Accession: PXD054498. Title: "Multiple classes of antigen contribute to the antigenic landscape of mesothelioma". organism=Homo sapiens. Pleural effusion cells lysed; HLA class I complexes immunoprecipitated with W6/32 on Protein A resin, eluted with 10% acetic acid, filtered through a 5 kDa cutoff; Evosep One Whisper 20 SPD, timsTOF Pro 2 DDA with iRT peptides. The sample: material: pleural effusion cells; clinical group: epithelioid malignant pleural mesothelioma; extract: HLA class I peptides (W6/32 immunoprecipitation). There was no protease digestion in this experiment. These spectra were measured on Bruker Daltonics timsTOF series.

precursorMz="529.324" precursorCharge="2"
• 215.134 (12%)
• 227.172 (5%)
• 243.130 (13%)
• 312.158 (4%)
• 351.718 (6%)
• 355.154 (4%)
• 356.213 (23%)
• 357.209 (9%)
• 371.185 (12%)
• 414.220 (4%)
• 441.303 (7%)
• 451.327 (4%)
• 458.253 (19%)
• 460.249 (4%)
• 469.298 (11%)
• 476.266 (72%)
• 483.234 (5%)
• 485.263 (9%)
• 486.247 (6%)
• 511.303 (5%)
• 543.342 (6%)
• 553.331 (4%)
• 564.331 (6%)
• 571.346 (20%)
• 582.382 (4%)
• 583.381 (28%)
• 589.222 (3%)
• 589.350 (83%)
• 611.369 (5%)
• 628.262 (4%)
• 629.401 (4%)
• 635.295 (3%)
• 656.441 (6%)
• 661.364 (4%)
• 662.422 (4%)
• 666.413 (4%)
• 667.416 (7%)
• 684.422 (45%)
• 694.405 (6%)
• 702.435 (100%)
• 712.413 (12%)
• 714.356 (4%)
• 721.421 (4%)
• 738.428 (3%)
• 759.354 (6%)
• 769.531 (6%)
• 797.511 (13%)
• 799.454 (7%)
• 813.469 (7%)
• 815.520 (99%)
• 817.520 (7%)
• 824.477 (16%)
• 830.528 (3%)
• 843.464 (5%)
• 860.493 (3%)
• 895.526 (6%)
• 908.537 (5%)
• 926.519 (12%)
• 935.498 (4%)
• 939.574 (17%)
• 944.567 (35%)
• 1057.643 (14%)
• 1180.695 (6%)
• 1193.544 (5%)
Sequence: IEILLEKLS [tentative, 60%] / LEILIKDTL [doubtful, 30%]
Ion assignments, assuming the first:
a2 215.134
internal IL 227.172
b2 243.130
y6^2+ 351.718
b3 356.213
a4 441.303
y4-18 458.253
b4 469.298
y4 476.266
y5-18 571.346
b5 582.382
y5 589.350
y6-18 684.422
y6 702.435
y7-18 797.511
y7 815.520
y8 944.567
parent 1057.643